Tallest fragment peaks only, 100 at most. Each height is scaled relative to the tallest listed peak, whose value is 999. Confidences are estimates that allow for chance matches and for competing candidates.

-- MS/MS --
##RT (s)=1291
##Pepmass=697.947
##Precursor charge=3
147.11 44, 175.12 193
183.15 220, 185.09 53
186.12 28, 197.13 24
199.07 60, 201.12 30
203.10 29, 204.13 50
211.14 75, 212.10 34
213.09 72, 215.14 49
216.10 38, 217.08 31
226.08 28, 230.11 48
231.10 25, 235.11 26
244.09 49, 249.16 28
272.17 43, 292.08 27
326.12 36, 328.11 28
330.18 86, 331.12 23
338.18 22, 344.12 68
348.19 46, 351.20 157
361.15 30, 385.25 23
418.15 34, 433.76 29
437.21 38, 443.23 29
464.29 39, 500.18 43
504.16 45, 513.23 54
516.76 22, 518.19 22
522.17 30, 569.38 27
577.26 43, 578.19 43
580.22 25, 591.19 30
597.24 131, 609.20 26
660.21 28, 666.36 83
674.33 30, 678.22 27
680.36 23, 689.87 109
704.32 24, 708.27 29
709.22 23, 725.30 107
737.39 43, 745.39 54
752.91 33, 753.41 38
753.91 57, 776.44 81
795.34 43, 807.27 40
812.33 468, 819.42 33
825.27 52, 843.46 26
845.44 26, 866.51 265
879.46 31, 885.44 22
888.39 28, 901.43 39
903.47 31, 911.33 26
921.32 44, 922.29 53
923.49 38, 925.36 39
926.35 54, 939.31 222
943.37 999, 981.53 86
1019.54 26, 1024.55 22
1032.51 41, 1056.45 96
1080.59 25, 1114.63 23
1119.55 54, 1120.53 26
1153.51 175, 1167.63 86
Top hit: ETMC(cam)SSENPIMSQC(cam)FDR
Estimated confidence: 0.99
PTMs: carbamidomethylation on C4 and carbamidomethylation on C14 | Theoretical neutral mass: 2090.8166 Da | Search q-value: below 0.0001 | Order not shown by the fragments: E1-T2, M3-C4, S6-E7, F15-D16
Peak identities: 175.12 [y1]; 183.15 [PI-CO internal]; 199.07 [SE-H2O internal]; 203.10 [a2]; 211.14 [PI internal]; 212.10 [NP internal]; 213.09 [b2-H2O]; 216.10 [SQ internal]; 217.08 [SE internal]; 226.08 [EN-H2O internal]; 231.10 [b2]; 244.09 [EN internal]; 292.08 [MC(cam) internal]; 331.12 [SEN internal]; 344.12 [b3-H2O]; 418.15 [SSEN internal]; 437.21 [y3]; 504.16 [b4-H2O]; 522.17 [b4]; 577.26 [y9 2+]; 580.22 [y4-NH3]; 591.19 [b5-H2O]; 597.24 [y4]; 609.20 [b5]; 678.22 [b6-H2O]; 708.27 [y5-NH3]; 725.30 [y5]; 807.27 [b7-H2O]; 812.33 [y6]; 825.27 [b7]; 921.32 [b8-H2O]; 922.29 [b8-NH3]; 925.36 [y7-H2O]; 926.35 [y7-NH3]; 939.31 [b8]; 943.37 [y7]; 1056.45 [y8]; 1153.51 [y9]

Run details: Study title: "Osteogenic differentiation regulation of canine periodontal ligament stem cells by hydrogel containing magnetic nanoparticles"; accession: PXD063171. Origin (species): Canis lupus lupus. Experimental condition: material: periodontal ligament stem cells. The enzyme used for digestion was trypsin. These spectra were measured on Q Exactive.